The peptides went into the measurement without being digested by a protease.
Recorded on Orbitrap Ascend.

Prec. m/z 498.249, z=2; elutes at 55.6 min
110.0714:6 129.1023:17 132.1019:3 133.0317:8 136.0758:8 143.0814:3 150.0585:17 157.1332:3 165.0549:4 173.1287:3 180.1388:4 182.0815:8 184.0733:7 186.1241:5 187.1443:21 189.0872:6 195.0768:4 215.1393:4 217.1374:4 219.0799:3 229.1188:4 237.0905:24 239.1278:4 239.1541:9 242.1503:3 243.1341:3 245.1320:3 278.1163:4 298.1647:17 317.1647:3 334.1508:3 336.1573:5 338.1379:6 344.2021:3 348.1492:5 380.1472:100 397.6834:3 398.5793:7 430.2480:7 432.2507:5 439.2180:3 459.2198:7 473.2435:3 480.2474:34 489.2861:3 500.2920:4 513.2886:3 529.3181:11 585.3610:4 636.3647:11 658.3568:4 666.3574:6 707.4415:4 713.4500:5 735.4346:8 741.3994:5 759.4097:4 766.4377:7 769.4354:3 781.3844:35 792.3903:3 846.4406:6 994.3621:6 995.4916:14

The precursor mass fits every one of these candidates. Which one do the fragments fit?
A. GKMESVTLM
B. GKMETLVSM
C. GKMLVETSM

Final answer: C, GKMLVETSM.

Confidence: near certain, 99%
Explained peaks: 150.0585 is y1 | 186.1241 is b2 | 219.0799 is y2-H2O | 237.0905 is y2 | 317.1647 is b3 | 338.1379 is y3 | 430.2480 is b4 | 529.3181 is b5 | 658.3568 is b6 | 741.3994 is b7-H2O | 759.4097 is b7 | 846.4406 is b8 | 995.4916 is prec